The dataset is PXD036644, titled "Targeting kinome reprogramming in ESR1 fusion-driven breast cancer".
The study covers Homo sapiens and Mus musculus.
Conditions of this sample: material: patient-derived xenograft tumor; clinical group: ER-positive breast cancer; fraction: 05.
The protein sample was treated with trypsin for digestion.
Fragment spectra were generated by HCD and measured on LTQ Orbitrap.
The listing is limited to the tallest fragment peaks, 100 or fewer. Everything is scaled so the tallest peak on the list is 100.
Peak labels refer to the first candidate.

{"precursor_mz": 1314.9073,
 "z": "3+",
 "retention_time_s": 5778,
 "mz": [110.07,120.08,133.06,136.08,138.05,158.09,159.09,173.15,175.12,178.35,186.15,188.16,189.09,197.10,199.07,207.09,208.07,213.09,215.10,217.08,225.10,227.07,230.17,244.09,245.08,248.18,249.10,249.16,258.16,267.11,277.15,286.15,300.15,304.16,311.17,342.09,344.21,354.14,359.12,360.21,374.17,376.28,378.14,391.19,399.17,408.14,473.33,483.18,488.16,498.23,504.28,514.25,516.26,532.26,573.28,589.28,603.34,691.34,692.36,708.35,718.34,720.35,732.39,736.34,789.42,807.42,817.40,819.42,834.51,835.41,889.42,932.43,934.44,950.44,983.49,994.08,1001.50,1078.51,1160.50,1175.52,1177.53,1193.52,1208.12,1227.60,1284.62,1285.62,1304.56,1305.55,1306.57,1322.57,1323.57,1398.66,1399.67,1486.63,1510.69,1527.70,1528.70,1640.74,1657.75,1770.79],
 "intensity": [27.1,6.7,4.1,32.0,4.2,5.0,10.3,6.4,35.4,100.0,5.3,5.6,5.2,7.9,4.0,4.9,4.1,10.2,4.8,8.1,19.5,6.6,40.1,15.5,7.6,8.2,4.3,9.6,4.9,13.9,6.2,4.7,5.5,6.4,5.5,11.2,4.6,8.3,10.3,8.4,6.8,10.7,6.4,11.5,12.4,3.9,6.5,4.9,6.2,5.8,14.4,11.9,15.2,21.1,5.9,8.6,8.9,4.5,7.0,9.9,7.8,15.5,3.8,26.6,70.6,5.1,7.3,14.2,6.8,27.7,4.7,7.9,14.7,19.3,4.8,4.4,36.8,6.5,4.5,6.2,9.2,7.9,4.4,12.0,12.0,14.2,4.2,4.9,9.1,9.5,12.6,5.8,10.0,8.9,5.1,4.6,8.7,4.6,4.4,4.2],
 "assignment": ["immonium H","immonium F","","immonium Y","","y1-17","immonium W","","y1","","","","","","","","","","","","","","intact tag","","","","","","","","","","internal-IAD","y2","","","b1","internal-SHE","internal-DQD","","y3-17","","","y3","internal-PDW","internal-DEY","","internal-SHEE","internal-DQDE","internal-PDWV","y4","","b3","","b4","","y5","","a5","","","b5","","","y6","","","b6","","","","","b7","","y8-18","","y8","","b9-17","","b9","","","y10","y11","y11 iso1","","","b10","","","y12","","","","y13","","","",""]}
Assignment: [+229.1629]-NGDGFVDQDEYIADM[+15.9949]FSHEENGPEPDWVLSER
Match probability: 0.99
Mods: a TMT 6/10/11-plex tag on the N-terminus and oxidation on M15; Formula: C168[13C]4H245N42[15N]O62S; Theoretical neutral mass: 3941.7165 Da; Intensity explained: 46%; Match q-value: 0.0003; Species: Homo sapiens; Order not shown by the fragments: G2-D3, Q8-D9, Y11-E19, P23-E24, P25-D26